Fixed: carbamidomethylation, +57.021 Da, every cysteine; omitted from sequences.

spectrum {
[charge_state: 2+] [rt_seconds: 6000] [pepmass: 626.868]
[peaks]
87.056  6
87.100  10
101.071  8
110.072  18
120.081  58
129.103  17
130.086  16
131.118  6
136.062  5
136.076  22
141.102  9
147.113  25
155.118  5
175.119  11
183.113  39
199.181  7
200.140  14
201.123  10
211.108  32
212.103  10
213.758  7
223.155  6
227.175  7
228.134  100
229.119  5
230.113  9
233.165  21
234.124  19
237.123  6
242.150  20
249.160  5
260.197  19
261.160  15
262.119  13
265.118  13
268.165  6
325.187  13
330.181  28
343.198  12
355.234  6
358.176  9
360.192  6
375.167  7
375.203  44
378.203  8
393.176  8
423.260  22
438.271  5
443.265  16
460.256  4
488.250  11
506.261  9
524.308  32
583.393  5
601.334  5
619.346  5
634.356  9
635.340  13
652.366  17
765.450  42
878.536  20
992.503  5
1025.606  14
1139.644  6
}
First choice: INFLLQTYLK
Assignment confidence: near certain, 99%
Close rivals: none close
PTMs: none | Chemical formula: C61H97N13O15 | Backbone bonds with an ion: 9 of 9 | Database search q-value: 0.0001 | Neutral mass: 1251.721 Da
Identified fragments:
imm N: 87.056
imm Q: 101.071
imm F: 120.081
y1-18: 129.103
y1-17: 130.086
imm Y: 136.076
y1: 147.113
internal-LL-28: 199.181
a2: 200.140
b2-17: 211.108
internal-QT-18: 212.103
internal-LL: 227.175
b2: 228.134
internal-QT: 230.113
internal-FL-28: 233.165
internal-NF-28: 234.124
internal-TY-28: 237.123
internal-LQ: 242.150
y2: 260.197
internal-FL: 261.160
internal-NF: 262.119
internal-TY: 265.118
internal-LQT-18: 325.187
internal-LQT: 343.198
internal-LLQ: 355.234
b3-17: 358.176
internal-TYL-18: 360.192
internal-QTY-18: 375.167
b3: 375.203
internal-TYL: 378.203
internal-QTY: 393.176
y3: 423.260
internal-LQTY: 506.261
y4: 524.308
y5-18: 634.356
y5-17: 635.340
y5: 652.366
y6: 765.450
y7: 878.536
y8: 1025.606
y9: 1139.644

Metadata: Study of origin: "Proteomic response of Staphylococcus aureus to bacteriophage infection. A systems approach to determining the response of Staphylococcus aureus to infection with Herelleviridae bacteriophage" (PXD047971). Sampled organism(s): Staphylococcus aureus. Conditions of this sample: strain: SA191REV (sequence type 239); material: cells; medium: LB. Proteolytic enzyme: trypsin. The instrument in this experiment was Q Exactive HF.